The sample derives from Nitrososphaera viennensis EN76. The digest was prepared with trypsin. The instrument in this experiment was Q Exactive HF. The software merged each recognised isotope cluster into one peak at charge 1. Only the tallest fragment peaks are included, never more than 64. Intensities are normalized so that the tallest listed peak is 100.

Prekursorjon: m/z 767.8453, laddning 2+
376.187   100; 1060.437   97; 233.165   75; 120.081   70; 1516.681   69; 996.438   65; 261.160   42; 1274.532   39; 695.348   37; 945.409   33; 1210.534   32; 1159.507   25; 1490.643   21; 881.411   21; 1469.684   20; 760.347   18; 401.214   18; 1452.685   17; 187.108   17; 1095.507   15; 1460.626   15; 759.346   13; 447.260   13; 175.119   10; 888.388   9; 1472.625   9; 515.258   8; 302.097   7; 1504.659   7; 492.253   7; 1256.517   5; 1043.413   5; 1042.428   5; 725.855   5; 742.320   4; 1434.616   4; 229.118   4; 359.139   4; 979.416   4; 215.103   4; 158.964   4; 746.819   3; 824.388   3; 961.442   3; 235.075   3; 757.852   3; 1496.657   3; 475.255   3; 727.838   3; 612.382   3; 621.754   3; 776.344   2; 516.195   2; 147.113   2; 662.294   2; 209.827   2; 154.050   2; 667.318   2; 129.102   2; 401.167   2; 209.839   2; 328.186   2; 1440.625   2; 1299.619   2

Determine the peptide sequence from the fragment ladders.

Taking the precursor at m/z 767.8453 with its charge of 2+, we get a neutral mass of 1533.676 Da.

y ladder, read from the C-terminal end, beginning with water plus a proton (19.018):
y1 175.119: +156.101 = R
y3 401.214: +226.095 = a mass that would fit E + P
y4 515.258: +114.044 = N
y5 662.294: +147.036 = M(+15.99)
y6 759.346: +97.052 = P
y7 888.388: +129.042 = E
y8 945.409: +57.021 = G
y9 1060.437: +115.028 = maybe D
y10 1159.507: +99.070 = V
y11 1274.532: +115.025 = D
From the final y ion to the full peptide (MH+): 260.15 = a mass that would fit F + L/I

b ladder, read from the N-terminal end, beginning with a proton (1.007):
b2 261.160: +260.153 = a mass that would fit F + L/I
b3 376.187: +115.027 = D
b4 475.255: +99.068 = V
b? 776.344: +301.089 = a mass that would fit D + W

Together the steps give (260.153 Da)DV(115.028 Da)GEPM[+15.9949]N(226.095 Da)R, with each open stretch written as its mass.

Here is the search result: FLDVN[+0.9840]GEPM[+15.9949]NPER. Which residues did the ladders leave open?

260.153 Da is FL, whose residues add up to 260.152.
115.028 Da is N[+0.9840], whose residues add up to 115.027.
226.095 Da is PE, whose residues add up to 226.095.
The peptide's calculated mass is 1533.677 Da.

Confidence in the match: high, 98%
Fragment ions:
ion	m/z
imm F	120.081
y(1)	175.119
int. DV-CO	187.108
int. DV	215.103
int. LD	229.118
a(2)	233.165
b(2)	261.160
int. N[+0.9840]GE	302.097
int. LDV	328.186
int. PM[+15.9949]N	359.139
b(3)	376.187
int. VN[+0.9840]GE	401.167
y(3)	401.214
a(4)	447.260
b(4)	475.255
y(4)	515.258
y(5)	662.294
y(6)-CH4SO	695.348
y(6)-NH3	742.320
y(6)	759.346
b(7)	776.344
y(7)-CH4SO	824.388
y(8)-CH4SO	881.411
y(7)	888.388
y(8)	945.409
y(9)-CH4SO	996.438
y(9)-H2O	1042.428
y(9)-NH3	1043.413
y(9)	1060.437
y(10)-CH4SO	1095.507
y(10)	1159.507
y(11)-CH4SO	1210.534
y(11)-H2O	1256.517
y(11)	1274.532